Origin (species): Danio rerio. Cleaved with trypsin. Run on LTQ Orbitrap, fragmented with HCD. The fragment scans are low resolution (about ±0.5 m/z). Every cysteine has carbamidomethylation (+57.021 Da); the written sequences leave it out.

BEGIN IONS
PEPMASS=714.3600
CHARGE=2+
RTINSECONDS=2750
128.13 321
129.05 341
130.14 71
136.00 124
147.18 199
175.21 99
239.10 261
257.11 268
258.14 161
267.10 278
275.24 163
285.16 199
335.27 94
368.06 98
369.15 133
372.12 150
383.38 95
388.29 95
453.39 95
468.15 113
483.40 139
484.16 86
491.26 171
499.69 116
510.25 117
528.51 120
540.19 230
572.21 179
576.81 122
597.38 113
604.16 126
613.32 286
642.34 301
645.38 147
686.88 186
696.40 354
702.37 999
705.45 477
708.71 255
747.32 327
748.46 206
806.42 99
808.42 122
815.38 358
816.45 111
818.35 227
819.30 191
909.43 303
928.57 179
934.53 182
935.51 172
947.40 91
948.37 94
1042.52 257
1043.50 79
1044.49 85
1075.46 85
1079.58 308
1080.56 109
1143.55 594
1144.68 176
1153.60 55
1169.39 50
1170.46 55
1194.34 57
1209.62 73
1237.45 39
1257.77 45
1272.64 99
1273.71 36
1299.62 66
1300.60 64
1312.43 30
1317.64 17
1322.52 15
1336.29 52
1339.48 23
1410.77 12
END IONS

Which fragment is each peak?
* 147.18 = y(1)
* 275.24 = y(2)
* 372.12 = y(3)
* 702.37 = y(6)
* 1042.52 = y(9)
* 1170.46 = y(10)
* 1299.62 = y(11)
* 129.05 = y(1)-H2O
* 257.11 = y(2)-H2O
* 597.38 = y(5)-H2O
* 368.06 = b(3)-H2O
* 369.15 = b(3)-NH3
* 483.40 = y(4)-NH3 or b(4)
* 928.57 = b(8) or y(8)-NH3
* 705.45 = parent-H2O(2+)
* 1043.50 = y(9)+i
* 1300.60 = y(11)+i

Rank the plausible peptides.
QEQPQDSDKPKK, very strong, 99%

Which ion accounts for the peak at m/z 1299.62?
m/z 1299.62: y(11), the last 11 residues (EQPQDSDKPKK), charge 1+.

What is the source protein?
Uncharacterized protein (LOC141381084, A0AC58J097), residues 826 to 837.

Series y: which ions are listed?
y1, y2, y3, y6, y9, y10 and y11.